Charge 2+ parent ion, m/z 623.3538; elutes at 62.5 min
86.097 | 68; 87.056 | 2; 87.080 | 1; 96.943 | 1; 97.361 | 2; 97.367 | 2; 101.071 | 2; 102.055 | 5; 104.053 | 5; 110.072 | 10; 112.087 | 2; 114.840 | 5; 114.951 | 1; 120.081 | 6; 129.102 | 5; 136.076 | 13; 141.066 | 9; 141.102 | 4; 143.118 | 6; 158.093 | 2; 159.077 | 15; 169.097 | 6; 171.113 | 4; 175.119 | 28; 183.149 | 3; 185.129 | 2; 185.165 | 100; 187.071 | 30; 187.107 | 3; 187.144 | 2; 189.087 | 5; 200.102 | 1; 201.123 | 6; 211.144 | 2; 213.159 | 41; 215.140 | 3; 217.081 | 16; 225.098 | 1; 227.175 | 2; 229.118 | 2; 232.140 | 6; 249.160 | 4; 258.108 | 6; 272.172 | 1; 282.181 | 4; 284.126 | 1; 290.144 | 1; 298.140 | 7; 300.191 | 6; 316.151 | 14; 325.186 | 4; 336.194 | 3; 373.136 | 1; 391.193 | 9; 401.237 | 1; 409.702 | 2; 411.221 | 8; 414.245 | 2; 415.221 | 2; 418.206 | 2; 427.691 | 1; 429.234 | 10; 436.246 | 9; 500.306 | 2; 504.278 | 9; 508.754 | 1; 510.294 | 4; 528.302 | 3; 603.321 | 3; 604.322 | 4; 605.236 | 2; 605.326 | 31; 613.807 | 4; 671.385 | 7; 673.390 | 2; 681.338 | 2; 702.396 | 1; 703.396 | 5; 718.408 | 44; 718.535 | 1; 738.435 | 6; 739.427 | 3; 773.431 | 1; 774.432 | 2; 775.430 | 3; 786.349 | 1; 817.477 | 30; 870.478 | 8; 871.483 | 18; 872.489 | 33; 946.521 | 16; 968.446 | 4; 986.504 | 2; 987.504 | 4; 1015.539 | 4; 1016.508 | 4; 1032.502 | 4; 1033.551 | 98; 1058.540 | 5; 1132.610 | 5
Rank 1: LVSEVLTLTDR (confident)
Calculated monoisotopic mass: 1244.6976 Da
Precursor mass error: -3.7 ppm
Bonds covered: 10 of 10
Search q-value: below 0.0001
Source protein: ATPase associated with various cellular activities, AAA_3 (Pden_3901, A1B8X3)
Organism: Paracoccus denitrificans
Measured neutral mass: 1244.693 Da
Order not shown by the fragments: none
Matched peaks:
immonium L/I	86.097
immonium E	102.055
immonium R-NH3	112.087
y1-NH3	158.093
int. VS-H2O	169.097
y1	175.119
a2	185.165
int. VS	187.107
int. LT-CO	187.144
int. SE-CO	189.087
int. EV-CO	201.123
b2	213.159
int. LT	215.140
int. SE	217.081
int. EV	229.118
b3-H2O	282.181
y2	290.144
int. VSE-H2O	298.140
b3	300.191
int. VSE	316.151
y3	391.193
a4	401.237
b4-H2O	411.221
int. VSEV	415.221
b4	429.234
a5	500.306
y4	504.278
b5-H2O	510.294
b5	528.302
y5	605.326
y6	718.408
y7	817.477
y8	946.521
y9-H2O	1015.539
y9	1033.551
y10	1132.610
Further peaks fit a co-eluting peptide: GEADPAVEWLR [z=2] - b2 187.071, b3 258.108, b4 373.136, y4 603.321, y5 702.396, y6 773.431, y7 870.478

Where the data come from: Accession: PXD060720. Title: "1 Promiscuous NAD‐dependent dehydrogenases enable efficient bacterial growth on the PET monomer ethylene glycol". The sample was obtained from Paracoccus denitrificans SD1. Sample conditions: material: cells. The enzyme used for digestion was trypsin. Precursors were fragmented using HCD; instrument: Orbitrap Exploris 480.